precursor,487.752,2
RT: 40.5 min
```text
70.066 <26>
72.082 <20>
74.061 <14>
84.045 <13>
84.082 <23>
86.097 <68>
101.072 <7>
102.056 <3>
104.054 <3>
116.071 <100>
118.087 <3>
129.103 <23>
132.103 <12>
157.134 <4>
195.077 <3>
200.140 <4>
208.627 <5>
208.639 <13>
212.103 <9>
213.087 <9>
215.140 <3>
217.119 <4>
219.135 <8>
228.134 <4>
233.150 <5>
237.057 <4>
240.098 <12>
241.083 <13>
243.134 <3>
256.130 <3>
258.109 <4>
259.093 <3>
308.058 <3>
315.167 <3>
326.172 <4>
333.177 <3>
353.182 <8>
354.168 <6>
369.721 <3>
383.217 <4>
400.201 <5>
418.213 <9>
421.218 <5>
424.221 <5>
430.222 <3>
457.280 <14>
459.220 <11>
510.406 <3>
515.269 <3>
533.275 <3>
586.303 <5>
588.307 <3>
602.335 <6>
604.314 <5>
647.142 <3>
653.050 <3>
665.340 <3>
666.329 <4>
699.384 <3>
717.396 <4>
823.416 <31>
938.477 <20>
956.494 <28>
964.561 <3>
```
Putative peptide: QEIAKMGTP, 0.99
Molecular formula: C41H71N11O14S; Explained intensity: 56%; Cleavages seen: 5 of 8; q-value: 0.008; From protein: Splicing factor 3B subunit 2 (SF3B2, Q13435); Location: 194-202; Taxon: Homo sapiens
Fragment annotation: y1 (116.071), y2 (217.119), y5 (533.275), y6 (604.314), y7 (717.396), b2 (258.109), b8^2+ (430.222), y3-18 (256.130), y5-18 (515.269), y6-18 (586.303), y7-18 (699.384), b2-18 (240.098), b2-17 (241.083), b3-18 (353.182), b3-17 (354.168), b4-18 (424.221), b8-18^2+ (421.218), a1 (101.072), internal AK (200.140), internal EI-28 (215.140), internal EI (243.134), internal KMGT (418.213), P immonium (70.066), T immonium (74.061), E-18 immonium (84.045), K-17 immonium (84.082), L/I immonium (86.097), E immonium (102.056), M immonium (104.054)

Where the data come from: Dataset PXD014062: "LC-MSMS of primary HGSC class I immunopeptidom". Source organism: Homo sapiens. Sample conditions: material: ovarian tumor tissue; clinical group: high-grade serous ovarian carcinoma; extract: MHC class I immunoprecipitated peptides (W6/32). Measurement was carried out with no protease digestion. The peptides were measured on Q Exactive HF.